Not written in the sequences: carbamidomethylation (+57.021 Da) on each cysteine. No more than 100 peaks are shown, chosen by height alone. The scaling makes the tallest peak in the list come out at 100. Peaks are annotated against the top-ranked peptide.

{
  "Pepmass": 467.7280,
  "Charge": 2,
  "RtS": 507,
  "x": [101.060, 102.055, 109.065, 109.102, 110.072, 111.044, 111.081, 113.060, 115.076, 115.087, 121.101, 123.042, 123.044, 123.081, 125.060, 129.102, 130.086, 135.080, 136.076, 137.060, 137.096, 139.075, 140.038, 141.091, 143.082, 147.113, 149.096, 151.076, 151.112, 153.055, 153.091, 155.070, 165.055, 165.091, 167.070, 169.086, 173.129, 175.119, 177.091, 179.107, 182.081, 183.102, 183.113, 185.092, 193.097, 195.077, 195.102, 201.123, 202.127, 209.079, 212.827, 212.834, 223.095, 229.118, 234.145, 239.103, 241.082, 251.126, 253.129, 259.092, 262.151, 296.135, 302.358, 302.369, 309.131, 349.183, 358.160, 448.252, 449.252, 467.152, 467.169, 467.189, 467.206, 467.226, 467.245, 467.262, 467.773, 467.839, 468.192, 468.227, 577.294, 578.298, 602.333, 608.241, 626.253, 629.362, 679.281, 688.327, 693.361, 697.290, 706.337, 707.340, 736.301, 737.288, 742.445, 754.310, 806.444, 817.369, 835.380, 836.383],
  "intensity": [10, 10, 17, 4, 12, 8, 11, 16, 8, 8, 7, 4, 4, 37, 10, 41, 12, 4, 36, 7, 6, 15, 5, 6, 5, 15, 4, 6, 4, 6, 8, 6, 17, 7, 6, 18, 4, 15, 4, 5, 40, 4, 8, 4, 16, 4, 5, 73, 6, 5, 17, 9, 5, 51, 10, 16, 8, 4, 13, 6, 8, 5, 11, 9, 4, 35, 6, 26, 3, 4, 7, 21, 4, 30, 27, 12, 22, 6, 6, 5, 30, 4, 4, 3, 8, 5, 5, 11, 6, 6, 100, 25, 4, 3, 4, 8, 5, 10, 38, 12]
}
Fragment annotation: immonium E (102.055) | y1 (175.119) | a2 (201.123) | a2+i (202.127) | b2 (229.118) | y2 (262.151) | y3 (349.183) | b3 (358.160) | y4 (448.252) | y4+i (449.252) | y5 (577.294) | y5+i (578.298) | y6-H2O (688.327) | y6 (706.337) | y6+i (707.340) | y7-H2O (817.369) | y7 (835.380) | y7+i (836.383)
Likeliest peptide: VEEEVSSR
Reliability: 99%
Other possibilities: none close
Modified residues: none; Precursor mass error: +1.2 ppm; Share of listed intensity explained: 36%; Bonds covered: 7 of 7; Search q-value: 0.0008; Protein match: Trigger factor (tig, Q5ZUD8); Taxon: Legionella pneumophila; Order not shown by the fragments: none

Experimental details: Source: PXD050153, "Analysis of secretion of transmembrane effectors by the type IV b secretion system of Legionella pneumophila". The sample derives from Legionella pneumophila. Digest: trypsin. The mass spectrometer used was Q Exactive, with HCD as the fragmentation method.